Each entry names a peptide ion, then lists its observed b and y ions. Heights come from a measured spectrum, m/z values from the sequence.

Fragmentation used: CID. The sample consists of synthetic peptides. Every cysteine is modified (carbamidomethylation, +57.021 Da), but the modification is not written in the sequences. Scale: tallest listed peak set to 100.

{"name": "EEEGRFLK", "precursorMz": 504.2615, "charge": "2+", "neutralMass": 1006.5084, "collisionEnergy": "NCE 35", "data": [[861.410, 100, "b7"], [749.430, 80, "y6"], [439.740, 76, "y7++"], [375.219, 70, "y6++"], [620.388, 53, "y5"], [310.698, 38, "y5++"], [431.209, 24, "b7++"], [407.265, 21, "y3"], [147.113, 14, "y1"], [259.092, 14, "b2"], [260.197, 14, "y2"], [748.326, 14, "b6"], [601.258, 10, "b5"], [563.366, 6, "y4"], [388.135, 5, "b3"], [445.157, 3, "b4"], [878.473, 3, "y7"], [301.132, 1, "b5++"], [374.667, 1, "b6++"]]}

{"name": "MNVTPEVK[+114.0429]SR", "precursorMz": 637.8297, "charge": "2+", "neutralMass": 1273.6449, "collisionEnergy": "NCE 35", "data": [[829.453, 100, "y6"], [930.500, 32, "y7"], [446.207, 26, "b4"], [345.159, 17, "b3"], [246.091, 15, "b2"], [415.230, 10, "y6++"], [504.289, 9, "y3"], [1029.569, 8, "y8"], [465.754, 6, "y7++"], [572.309, 6, "y9++"], [515.288, 4, "y8++"], [603.357, 4, "y4"], [262.151, 3, "y2"], [732.400, 3, "y5"], [1013.508, 3, "b8"], [771.371, 2, "b7"], [543.260, 1, "b5"], [1100.541, 1, "b9"]]}

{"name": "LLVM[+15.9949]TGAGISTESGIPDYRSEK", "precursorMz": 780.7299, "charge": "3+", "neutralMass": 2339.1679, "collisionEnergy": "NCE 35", "data": [[1007.973, 100, "y19++"], [1057.507, 94, "y20++"], [934.455, 80, "y18++"], [883.931, 52, "y17++"], [819.902, 30, "y15++"], [734.849, 20, "y13++"], [855.421, 20, "y16++"], [894.432, 16, "y7"], [759.407, 14, "b8"], [447.719, 10, "y7++"], [682.352, 8, "y5"], [702.385, 8, "b7"], [791.391, 6, "y14++"], [473.279, 5, "b4"], [691.333, 5, "y12++"], [872.491, 5, "b9"], [227.175, 4, "b2"], [326.244, 4, "b3"], [341.680, 4, "y5++"], [576.288, 4, "y10++"], [631.348, 4, "b6"], [504.261, 3, "y8++"], [574.327, 3, "b5"], [640.810, 3, "y11++"], [1033.017, 3, "b20++"], [1060.571, 3, "b11"], [1097.538, 3, "b21++"], [1151.569, 3, "y10"], [1333.667, 3, "b14"], [1446.751, 3, "b15"], [519.289, 1, "y4"], [797.379, 1, "y6"], [959.523, 1, "b10"], [1064.537, 1, "y9"], [1114.049, 1, "y21++"]]}

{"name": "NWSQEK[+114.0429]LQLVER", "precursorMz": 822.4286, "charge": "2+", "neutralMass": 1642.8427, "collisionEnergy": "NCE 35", "data": [[765.407, 100, "y11++"], [672.367, 77, "y10++"], [757.457, 74, "y6"], [644.373, 65, "y5"], [516.314, 59, "y4"], [1128.543, 54, "b8"], [1343.728, 46, "y10"], [999.595, 37, "y7"], [403.230, 32, "y3"], [1000.485, 31, "b7"], [304.162, 28, "y2"], [1340.696, 25, "b10"], [1256.696, 24, "y9"], [645.263, 22, "b5"], [1241.627, 22, "b9"], [301.130, 17, "b2"], [887.401, 15, "b6"], [1469.738, 11, "b11"], [628.852, 9, "y9++"], [388.162, 4, "b3"], [564.775, 3, "b8++"], [621.317, 3, "b9++"], [500.301, 2, "y7++"]]}